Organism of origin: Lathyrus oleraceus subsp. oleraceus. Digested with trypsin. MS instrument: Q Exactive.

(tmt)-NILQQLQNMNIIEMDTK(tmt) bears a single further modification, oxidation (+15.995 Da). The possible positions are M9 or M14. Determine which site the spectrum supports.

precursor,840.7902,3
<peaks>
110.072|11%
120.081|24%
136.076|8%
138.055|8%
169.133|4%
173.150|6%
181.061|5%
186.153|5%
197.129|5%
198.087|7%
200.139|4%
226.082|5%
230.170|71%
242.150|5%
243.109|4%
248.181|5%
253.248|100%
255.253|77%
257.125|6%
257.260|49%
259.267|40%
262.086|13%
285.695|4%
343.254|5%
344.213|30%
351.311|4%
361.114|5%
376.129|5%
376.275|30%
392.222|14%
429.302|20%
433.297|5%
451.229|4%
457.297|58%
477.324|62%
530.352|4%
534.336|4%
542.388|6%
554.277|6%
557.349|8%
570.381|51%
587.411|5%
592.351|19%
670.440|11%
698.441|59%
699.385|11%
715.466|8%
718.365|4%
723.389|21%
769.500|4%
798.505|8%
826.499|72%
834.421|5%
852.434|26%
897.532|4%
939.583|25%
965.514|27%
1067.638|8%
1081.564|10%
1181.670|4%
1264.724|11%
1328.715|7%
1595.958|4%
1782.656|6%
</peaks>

(tmt)-NILQQLQNM(ox)NIIEMDTK(tmt), with M9 as the site. Take y4 at 723.389, y5 at 852.434 and y6 at 965.514: this evidence fits M9 and not M14.

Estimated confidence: 99%
Fragment ions: y1 376.275; y2 477.324; y3 592.351; y4 723.389; y5 852.434; y6 965.514; b1 344.213; b2 457.297; b3 570.381; b4 698.441; b5 826.499; b6 939.583; b7 1067.638; b9 1328.715; y5-H2O 834.421; y10-H2O++ 718.365; b9-CH4SO 1264.724; a2 429.302; a3 542.388; a4 670.440; a5 798.505; internal LQ 242.150; internal QN 243.109; internal QQ 257.125; internal NM(ox) 262.086; internal NM(ox)N 376.129; whole tag 230.170